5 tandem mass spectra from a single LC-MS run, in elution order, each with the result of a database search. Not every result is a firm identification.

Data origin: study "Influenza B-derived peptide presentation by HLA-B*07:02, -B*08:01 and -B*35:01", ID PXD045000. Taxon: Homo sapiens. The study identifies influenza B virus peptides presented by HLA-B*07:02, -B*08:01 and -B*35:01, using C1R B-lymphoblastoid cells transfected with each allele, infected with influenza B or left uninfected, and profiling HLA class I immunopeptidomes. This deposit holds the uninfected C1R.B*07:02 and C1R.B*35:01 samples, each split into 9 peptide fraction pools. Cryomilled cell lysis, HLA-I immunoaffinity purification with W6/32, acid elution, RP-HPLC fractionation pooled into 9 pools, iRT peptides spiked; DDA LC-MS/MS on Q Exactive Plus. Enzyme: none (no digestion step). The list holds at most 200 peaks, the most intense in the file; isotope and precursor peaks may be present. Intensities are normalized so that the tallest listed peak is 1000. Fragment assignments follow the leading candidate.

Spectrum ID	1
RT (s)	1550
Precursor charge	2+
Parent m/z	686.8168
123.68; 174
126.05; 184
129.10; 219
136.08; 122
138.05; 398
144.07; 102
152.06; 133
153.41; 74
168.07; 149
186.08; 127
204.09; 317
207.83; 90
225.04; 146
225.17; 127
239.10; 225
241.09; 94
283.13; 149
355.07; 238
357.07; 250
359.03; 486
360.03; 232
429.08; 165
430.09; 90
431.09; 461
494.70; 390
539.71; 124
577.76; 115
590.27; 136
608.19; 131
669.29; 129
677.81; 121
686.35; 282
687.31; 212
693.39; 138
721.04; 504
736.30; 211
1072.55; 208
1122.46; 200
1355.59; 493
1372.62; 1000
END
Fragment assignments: -
Best match: no peptide assigned
Neutral mass: 1371.619 Da

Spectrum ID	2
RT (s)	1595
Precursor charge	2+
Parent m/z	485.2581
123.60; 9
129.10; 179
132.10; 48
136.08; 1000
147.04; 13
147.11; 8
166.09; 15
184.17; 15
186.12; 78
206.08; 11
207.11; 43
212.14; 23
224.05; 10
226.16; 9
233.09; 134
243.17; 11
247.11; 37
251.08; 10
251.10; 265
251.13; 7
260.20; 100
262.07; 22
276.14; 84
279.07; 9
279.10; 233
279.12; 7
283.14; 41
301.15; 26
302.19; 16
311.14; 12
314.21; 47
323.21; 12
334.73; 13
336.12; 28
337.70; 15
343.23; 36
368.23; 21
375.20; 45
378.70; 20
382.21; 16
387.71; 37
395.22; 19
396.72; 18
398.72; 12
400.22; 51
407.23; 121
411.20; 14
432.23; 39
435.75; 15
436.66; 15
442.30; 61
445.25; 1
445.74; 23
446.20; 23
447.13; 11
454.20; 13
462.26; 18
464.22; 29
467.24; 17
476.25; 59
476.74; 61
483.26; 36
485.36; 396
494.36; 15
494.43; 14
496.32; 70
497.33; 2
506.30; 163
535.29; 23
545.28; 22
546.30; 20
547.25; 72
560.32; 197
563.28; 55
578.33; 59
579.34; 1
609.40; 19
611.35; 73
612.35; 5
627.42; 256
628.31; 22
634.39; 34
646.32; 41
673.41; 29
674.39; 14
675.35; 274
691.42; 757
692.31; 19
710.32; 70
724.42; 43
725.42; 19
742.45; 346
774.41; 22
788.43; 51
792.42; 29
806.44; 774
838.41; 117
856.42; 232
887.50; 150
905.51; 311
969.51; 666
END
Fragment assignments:
  132.10 y1+ +L
  260.20 y2+ +K
  407.23 y3+ +M[Oxidation]
  506.30 y4+ +V
  634.39 y5+ +K
  691.42 y6+ +G
  806.44 y7+ +D
  279.10 b2+ +YD
  336.12 b3+ +G
  464.22 b4+ +K
  563.28 b5+ +V
  710.32 b6+ +M[Oxidation]
  838.41 b7+ +K
  243.17 y2-NH3+
  343.23 y3-CH4SO+
  442.30 y4-CH4SO+
  627.42 y6-CH4SO+
  674.39 y6-NH3+
  337.70 y6-NH3++
  742.45 y7-CH4SO+
  788.43 y7-H2O+
  446.20 b4-H2O+
  545.28 b5-H2O+
  646.32 b6-CH4SO+
  692.31 b6-H2O+
  774.41 b7-CH4SO+
  411.20 b7-NH3++
  251.10 a2+
  535.29 a5+
  476.25 prec-H2O++
  476.74 prec-NH3++
  969.51 prec+
  186.12 int(GK)
  247.11 int(VM[Oxidation])
  276.14 int(M[Oxidation]K)
  301.15 int(DGK)
  375.20 int(KVM[Oxidation])
  400.22 int(DGKV)
  432.23 int(GKVM[Oxidation])
  136.08 Imm-Y
Best match: YDGKVM[Oxidation]KL
Reliability: very high
Mods: oxidation on M6 | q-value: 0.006 | Source protein: DNA topoisomerase 1 (TOP1, P11387) | Neutral mass: 968.502 Da

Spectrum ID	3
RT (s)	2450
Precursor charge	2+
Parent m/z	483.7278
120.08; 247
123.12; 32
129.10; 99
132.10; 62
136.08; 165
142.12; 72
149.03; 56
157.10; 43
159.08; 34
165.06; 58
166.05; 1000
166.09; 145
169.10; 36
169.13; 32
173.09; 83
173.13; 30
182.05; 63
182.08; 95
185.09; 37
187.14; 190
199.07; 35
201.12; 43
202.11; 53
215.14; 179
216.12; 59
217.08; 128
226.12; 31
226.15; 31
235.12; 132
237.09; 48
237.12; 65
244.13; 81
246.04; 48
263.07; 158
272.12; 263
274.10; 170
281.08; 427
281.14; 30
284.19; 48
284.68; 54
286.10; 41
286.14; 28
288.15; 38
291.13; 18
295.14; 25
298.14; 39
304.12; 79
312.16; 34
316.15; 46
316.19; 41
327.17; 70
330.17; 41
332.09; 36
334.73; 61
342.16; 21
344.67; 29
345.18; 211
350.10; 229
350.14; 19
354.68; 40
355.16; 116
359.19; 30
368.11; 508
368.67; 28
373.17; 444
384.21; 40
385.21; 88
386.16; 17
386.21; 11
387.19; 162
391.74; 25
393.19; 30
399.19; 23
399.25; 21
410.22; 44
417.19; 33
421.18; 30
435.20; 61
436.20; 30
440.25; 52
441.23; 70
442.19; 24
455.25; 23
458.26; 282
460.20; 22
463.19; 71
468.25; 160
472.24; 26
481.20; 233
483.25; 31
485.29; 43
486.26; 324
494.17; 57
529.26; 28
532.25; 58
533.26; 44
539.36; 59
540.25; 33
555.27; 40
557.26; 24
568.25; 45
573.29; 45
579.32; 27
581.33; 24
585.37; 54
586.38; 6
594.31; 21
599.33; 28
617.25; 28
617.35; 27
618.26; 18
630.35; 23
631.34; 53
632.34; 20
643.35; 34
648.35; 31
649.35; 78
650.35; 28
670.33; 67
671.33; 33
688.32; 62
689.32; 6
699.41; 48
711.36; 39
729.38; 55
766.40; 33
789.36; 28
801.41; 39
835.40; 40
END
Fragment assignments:
  166.05 y1+ +M[Oxidation]
  281.08 y2+ +D
  368.11 y3+ +S
  481.20 y4+ +I
  215.14 b2+ +IT
  330.17 b3+ +D
  387.19 b4+ +G
  486.26 b5+ +V
  217.08 y2-CH4SO+
  263.07 y2-H2O+
  304.12 y3-CH4SO+
  350.10 y3-H2O+
  463.19 y4-H2O+
  573.29 y6-CH4SO+
  688.32 y7-CH4SO+
  789.36 y8-CH4SO+
  312.16 b3-H2O+
  468.25 b5-H2O+
  581.33 b6-H2O+
  187.14 a2+
  359.19 a4+
  458.26 a5+
  272.12 int(DGV)
  274.10 int(TDG)
  298.14 int(ISD-H2O)
  316.15 int(ISD)
  373.17 int(TDGV)
  385.21 int(DGVI)
  386.21 int(DGVI) M+1
  689.32 y7-CH4SO+ M+1
Best match: ITDGVISDM[Oxidation]
Reliability: very high
Mods: oxidation on M9 | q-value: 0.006 | Neutral mass: 965.441 Da

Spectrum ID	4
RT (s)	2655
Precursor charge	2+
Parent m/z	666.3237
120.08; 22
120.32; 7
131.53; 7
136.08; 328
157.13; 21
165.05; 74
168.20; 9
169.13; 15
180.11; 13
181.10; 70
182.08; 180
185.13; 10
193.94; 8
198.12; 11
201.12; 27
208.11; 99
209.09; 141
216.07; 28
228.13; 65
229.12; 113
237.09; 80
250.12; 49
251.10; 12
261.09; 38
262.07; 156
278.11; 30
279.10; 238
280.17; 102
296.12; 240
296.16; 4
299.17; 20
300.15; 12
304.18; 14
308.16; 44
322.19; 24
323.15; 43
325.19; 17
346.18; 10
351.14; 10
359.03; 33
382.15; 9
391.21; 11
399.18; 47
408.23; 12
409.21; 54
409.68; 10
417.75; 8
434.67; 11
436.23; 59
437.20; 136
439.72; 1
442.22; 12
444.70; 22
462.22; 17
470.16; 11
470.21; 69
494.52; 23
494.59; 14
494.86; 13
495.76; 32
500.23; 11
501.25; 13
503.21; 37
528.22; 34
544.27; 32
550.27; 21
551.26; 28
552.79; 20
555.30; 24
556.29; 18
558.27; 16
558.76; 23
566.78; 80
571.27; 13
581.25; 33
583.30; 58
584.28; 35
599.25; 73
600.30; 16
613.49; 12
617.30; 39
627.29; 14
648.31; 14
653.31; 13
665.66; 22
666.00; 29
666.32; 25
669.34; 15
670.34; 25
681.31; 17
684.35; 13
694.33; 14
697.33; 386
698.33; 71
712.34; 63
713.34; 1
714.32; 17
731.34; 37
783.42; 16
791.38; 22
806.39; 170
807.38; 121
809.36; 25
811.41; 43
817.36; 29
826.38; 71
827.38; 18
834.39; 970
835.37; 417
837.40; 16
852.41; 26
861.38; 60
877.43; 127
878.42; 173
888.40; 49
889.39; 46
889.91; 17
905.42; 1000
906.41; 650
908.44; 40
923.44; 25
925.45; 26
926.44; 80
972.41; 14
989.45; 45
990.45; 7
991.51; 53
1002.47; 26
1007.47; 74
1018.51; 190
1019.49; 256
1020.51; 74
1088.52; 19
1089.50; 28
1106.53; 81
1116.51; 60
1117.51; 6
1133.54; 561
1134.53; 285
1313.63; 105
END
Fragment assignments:
  182.08 y1+ +Y
  296.12 y2+ +N
  409.21 y3+ +I
  617.30 y5+ +HA
  731.34 y6+ +N
  878.42 y7+ +F
  1007.47 y8+ +E
  1106.53 y9+ +V
  325.19 b3+ +QPV
  852.41 b7+
  923.44 b8+ +A
  462.22 b8++
  278.11 y2-H2O+
  279.10 y2-NH3+
  714.32 y6-NH3+
  861.38 y7-NH3+
  989.45 y8-H2O+
  1088.52 y9-H2O+
  1089.50 y9-NH3+
  208.11 b2-H2O+
  209.09 b2-NH3+
  308.16 b3-NH3+
  437.20 b4-NH3+
  584.28 b5-NH3+
  697.33 b6-H2O+
  834.39 b7-H2O+
  835.37 b7-NH3+
  905.42 b8-H2O+
  906.41 b8-NH3+
  1018.51 b9-H2O+
  1019.49 b9-NH3+
  1133.54 b10-NH3+
  566.78 b10-H2O++
  198.12 a2+
  666.32 prec++
  157.13 int(AI-CO)
  185.13 int(AI)
  201.12 int(VE-CO)
  228.13 int(IN)
  229.12 int(VE)
  299.17 int(AIN)
  322.19 int(HAI)
  323.15 int(NHA)
  399.18 int(FNH)
  436.23 int(NHAI)
  470.21 int(FNHA)
  528.22 int(EFNH)
  120.08 Imm-F
  136.08 Imm-Y
  990.45 y8-H2O+ M+1
Best match: QPVEFNHAINY
Reliability: very high
Mods: none | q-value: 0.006 | Source protein: Paired amphipathic helix protein Sin3a (SIN3A, Q96ST3) | Neutral mass: 1330.633 Da

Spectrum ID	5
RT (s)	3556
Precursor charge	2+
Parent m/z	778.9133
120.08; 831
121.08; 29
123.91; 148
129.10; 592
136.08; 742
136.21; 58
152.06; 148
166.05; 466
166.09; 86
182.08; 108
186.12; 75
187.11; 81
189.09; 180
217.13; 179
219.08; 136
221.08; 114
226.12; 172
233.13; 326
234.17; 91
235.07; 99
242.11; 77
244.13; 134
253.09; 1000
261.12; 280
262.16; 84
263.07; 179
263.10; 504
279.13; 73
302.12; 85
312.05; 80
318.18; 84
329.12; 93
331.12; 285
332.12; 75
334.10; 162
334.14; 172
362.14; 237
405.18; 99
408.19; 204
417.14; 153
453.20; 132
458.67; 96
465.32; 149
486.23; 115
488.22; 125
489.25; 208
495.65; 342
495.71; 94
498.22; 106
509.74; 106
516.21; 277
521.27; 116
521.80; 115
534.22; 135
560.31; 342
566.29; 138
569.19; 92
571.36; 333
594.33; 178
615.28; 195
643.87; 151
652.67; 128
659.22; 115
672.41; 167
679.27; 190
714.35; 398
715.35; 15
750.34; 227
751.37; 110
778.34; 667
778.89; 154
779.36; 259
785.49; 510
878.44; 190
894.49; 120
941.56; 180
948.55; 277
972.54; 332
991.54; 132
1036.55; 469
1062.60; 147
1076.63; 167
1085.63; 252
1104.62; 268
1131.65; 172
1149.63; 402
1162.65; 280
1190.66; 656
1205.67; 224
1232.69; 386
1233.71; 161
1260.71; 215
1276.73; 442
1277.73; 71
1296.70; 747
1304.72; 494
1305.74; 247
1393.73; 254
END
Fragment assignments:
  166.05 y1+ +M[Oxidation]
  253.09 y2+ +S
  453.20 y4+ +TV
  566.29 y5+ +I
  1036.55 y9+
  1149.63 y10+ +I
  1296.70 y11+ +F
  1393.73 y12+ +P
  261.12 b2+ +YP
  408.19 b3+ +F
  521.27 b4+ +I
  878.44 b7+ +NSR
  991.54 b8+ +I
  1104.62 b9+ +I
  1205.67 b10+ +T
  1304.72 b11+ +V
  189.09 y2-CH4SO+
  235.07 y2-H2O+
  334.14 y3-H2O+
  1085.63 y10-CH4SO+
  1232.69 y11-CH4SO+
  594.33 b10-H2O++
  643.87 b11-H2O++
  233.13 a2+
  1276.73 a11+
  120.08 Imm-F
  136.08 Imm-Y
  1233.71 y11-CH4SO+ M+1
  1277.73 a11+ M+1
Best match: YPFINSRIITVSM[Oxidation]
Reliability: very high
Mods: oxidation on M13 | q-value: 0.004 | Source protein: RNA cytosine C(5)-methyltransferase NSUN2 (NSUN2, Q08J23) | Neutral mass: 1555.812 Da